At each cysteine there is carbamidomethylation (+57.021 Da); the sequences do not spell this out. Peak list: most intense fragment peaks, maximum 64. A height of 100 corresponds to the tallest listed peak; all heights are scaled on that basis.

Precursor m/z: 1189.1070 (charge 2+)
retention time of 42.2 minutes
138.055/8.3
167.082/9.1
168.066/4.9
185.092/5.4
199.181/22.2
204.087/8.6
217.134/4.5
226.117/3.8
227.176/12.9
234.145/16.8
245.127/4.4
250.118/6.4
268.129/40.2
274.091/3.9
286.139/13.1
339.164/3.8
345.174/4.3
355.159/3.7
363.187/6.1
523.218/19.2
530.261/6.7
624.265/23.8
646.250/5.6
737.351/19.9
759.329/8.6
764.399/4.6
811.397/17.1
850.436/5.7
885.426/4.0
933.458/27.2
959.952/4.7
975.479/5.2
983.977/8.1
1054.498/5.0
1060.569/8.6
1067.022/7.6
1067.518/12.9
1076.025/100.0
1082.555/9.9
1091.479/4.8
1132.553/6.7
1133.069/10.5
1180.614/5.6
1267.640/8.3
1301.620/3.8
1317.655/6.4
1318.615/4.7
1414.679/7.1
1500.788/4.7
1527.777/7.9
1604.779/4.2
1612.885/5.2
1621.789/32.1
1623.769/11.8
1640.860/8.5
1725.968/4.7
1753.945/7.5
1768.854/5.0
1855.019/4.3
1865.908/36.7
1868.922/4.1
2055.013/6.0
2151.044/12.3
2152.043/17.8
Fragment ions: 234.145 [y2], 363.187 [y3], 523.218 [y4], 624.265 [y5], 737.351 [y6], 850.436 [y7], 1060.569 [y9], 1621.789 [y14], 811.397 [y14++], 1768.854 [y15], 1865.908 [y16], 933.458 [y16++], 983.977 [y17++], 2151.044 [y19], 1076.025 [y19++], 227.176 [b2], 1132.553 [b10], 1317.655 [b12], 1527.777 [b14], 1640.860 [b15], 1753.945 [b16], 345.174 [y3-H2O], 975.479 [y17-NH3++], 1067.022 [y19-H2O++], 1067.518 [y19-NH3++], 199.181 [a2], 167.082 [int PS-H2O], 185.092 [int PS], 217.134 [int PF-CO], 226.117 [int PQ], 245.127 [int PF], 268.129 [int PST-H2O], 286.139 [int PST], 530.261 [int PSTPF], 2152.043 [y19 M+1]
Shortlist:
* IIPSTPFPQEGQPLILTCESK with a sodium ion in place of a proton (+21.982 Da); the site is not settled, probability 90%
Taxon: Homo sapiens

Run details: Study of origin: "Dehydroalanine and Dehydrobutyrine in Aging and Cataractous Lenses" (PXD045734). The sample material stems from Homo sapiens. Sample details: material: lens fiber cells; extract: urea-insoluble fraction. Protein digestion was performed with trypsin. Spectra from Q Exactive, fragmentation method HCD.